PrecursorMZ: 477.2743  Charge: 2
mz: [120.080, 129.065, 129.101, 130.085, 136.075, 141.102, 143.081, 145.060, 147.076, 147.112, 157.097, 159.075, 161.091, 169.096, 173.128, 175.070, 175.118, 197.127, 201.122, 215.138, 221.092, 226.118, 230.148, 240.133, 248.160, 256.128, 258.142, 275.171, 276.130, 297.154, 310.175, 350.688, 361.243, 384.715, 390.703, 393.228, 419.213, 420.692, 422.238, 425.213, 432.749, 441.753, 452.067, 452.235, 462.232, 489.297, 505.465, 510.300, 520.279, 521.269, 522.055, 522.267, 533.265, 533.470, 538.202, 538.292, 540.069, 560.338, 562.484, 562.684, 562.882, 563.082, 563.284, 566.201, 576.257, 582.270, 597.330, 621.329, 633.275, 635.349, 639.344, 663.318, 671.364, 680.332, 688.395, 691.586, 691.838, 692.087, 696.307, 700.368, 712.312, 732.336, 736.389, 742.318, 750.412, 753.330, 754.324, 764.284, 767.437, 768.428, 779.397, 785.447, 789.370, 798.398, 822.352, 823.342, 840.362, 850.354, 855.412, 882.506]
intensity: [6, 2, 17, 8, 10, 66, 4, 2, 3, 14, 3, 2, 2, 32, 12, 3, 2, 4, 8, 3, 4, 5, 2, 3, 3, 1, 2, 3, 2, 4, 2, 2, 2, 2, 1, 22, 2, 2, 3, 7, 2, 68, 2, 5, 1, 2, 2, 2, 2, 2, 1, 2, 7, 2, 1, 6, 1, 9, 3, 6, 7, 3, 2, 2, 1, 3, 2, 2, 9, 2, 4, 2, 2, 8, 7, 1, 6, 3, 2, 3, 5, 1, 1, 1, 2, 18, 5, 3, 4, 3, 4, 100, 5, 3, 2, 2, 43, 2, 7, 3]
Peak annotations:
mz,ion
147.112,y1
248.160,y2
361.243,y3
489.297,y4
560.338,y5
688.395,y6
785.447,y7
393.228,y7(2+)
882.506,y8
441.753,y8(2+)
169.096,b2
129.101,y1-H2O
130.085,y1-NH3
230.148,y2-H2O
671.364,y6-NH3
767.437,y7-H2O
768.428,y7-NH3
384.715,y7-NH3(2+)
432.749,y8-H2O(2+)
141.102,a2
197.127,internal LT-H2O
215.138,internal LT
226.118,internal PQ
297.154,internal PQA
425.213,internal PQAQ
522.267,internal PPQAQ
538.292,internal PQAQL
635.349,internal PPQAQL
639.344,internal PQAQLT
Proposed peptides:
#1 APPQAQLTK, 99%
Chemical formula: C42H72N12O13
Error: -0.1 ppm
Share of listed intensity explained: 59%
From protein: Cullin-1 (cul-1, Q17389)
Protein positions: 413-421
Organism: Caenorhabditis elegans
Measured neutral mass: 952.534 Da

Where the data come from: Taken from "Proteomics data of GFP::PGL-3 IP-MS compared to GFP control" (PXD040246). Organism of origin: Caenorhabditis elegans. The sample: material: embryos; treatment: heat stress (26 °C); extract: GFP-Trap immunoprecipitation. The enzyme used for digestion was trypsin. Recorded with HCD fragmentation (instrument: Orbitrap Exploris 480).